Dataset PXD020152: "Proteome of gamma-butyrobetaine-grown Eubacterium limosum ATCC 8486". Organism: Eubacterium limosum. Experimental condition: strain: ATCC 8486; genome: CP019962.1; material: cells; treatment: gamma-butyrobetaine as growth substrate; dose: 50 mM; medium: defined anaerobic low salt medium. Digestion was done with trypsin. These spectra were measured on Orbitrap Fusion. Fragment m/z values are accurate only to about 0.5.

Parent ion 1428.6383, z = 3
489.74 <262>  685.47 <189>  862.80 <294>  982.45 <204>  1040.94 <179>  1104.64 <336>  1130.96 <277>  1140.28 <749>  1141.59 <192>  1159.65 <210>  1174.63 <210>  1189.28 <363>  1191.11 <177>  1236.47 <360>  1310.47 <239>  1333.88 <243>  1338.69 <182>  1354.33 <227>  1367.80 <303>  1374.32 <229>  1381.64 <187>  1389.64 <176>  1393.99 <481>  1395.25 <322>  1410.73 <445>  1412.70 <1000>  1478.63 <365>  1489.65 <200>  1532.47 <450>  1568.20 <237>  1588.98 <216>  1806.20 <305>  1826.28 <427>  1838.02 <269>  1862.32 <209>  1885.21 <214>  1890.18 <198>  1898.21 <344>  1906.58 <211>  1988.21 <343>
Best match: NALSEDASSDAC[+57.0215]DEAQELVAQLENPDTQTDMN[+0.9840]FAISQVR - tentative, 60% or NALSEDASSDAC[+57.0215]DEAQELVAQLENPDTQ[+0.9840]TDMNFAISQVR - doubtful, 15% or NALSEDASSDAC[+57.0215]DEAQELVAQLEN[+0.9840]PDTQTDMNFAISQVR - doubtful, 5%
Measured neutral mass: 4282.893 Da
What each peak is (best match):
mz,ion
1140.28,y20 2+
1532.47,y27 2+
1410.73,y12
1898.21,b35 2+
1104.64,y19 2+
1806.20,b33 2+
862.80,y15 2+
1838.02,y16
1310.47,y23 2+
1885.21,y34 2+
1159.65,b22 2+
1040.94,y18 2+